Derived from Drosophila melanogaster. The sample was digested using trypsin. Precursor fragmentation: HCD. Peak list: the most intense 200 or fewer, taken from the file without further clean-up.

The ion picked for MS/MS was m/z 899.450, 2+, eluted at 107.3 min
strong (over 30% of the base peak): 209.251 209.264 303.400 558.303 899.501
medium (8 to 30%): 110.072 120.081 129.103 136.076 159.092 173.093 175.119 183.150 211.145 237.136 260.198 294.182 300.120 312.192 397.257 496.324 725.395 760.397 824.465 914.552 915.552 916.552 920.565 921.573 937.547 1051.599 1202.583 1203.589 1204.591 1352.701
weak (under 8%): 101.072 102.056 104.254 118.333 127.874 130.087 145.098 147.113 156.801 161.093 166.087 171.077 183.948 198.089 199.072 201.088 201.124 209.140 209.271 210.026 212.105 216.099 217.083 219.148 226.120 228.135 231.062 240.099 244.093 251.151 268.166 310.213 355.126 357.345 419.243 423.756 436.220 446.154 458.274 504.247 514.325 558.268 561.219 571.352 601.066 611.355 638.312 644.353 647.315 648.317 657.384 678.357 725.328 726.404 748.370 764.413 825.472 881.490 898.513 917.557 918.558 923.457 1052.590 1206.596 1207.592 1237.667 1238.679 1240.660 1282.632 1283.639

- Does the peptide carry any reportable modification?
  No reportable modification.

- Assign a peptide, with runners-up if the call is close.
  TSEQDWNLVNDVHLK (0.99)

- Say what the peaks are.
  y1 +K: 147.113
y2 +L: 260.198
y3 +H: 397.257
y4 +V: 496.324
y5 +D: 611.355
y6 +N: 725.395
y7 +V: 824.465
y8 +L: 937.547
y9 +N: 1051.599
y10 +W: 1237.667
y11 +D: 1352.701
b5: 561.219
y1-H2O: 129.103
y1-NH3: 130.087
b2-H2O: 171.077
b3-H2O: 300.120
a2: 161.093
imm Q: 101.072
imm E: 102.056
imm H: 110.072
imm W: 159.092
y6 iso1: 726.404
y7 iso1: 825.472
y10 iso1: 1238.679

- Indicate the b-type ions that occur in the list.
  b5.